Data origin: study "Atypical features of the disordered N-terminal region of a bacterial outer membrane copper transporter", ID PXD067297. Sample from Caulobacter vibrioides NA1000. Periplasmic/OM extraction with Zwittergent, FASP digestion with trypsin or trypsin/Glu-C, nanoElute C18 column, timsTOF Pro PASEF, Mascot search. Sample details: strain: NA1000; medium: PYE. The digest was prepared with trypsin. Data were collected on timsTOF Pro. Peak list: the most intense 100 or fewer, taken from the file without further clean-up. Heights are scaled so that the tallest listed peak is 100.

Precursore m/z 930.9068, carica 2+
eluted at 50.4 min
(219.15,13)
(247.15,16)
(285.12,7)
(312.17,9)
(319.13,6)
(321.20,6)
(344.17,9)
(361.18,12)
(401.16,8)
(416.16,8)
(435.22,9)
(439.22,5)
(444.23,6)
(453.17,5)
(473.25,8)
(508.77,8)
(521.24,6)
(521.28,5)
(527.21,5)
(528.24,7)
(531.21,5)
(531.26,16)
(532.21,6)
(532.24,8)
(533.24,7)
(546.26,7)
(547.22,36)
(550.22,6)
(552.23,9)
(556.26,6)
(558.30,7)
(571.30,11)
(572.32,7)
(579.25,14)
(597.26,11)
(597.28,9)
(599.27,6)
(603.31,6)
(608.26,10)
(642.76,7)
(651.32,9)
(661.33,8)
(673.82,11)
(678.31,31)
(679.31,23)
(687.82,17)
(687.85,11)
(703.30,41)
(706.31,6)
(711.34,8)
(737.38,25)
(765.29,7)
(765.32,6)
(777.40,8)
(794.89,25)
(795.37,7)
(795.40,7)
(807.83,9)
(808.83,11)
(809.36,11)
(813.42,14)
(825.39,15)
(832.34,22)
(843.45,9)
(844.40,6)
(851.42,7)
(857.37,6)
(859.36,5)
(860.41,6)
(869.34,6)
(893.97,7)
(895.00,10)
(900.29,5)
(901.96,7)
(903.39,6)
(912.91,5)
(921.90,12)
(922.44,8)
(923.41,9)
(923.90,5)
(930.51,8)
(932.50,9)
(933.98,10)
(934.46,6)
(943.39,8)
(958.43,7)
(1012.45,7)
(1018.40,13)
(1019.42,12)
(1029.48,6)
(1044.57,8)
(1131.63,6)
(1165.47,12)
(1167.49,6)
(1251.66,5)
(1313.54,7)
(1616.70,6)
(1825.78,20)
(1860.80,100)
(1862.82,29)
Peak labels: y4 = 547.22; y6 +GV = 703.30; y7 +E = 832.34; y8 +A = 903.39; y9 +D = 1018.40; y10 +F = 1165.47; y14^2 = 807.83; b2 +VF = 247.15; b4 +ST = 435.22; b8 = 958.43; b9 +A = 1029.48; b15^2 = 857.37; b5-H2O = 531.26; b5-NH3 = 532.24; b6-H2O = 678.31; b7-H2O = 825.39; b9-NH3 = 1012.45; a2 = 219.15; p-H2O^2 = 921.90; p = 1860.80; b6-H2O+i = 679.31
Possible sequences: {"VFSTNFFDAEGVHDFE": "high"}
Formula: C86H113N19O28
Calculated monoisotopic mass: 1859.8002 Da
Precursor error: -0.6 ppm
Cleavages seen: 9 of 15
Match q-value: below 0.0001
Protein match: TonB-dependent outer membrane receptor (CCNA_01149, A0A0H3C8R7)
Protein's organism: Caulobacter vibrioides
Stretches of unproven order: V1-F2, S3-T4, N5-F6, G11-V12, H13-F15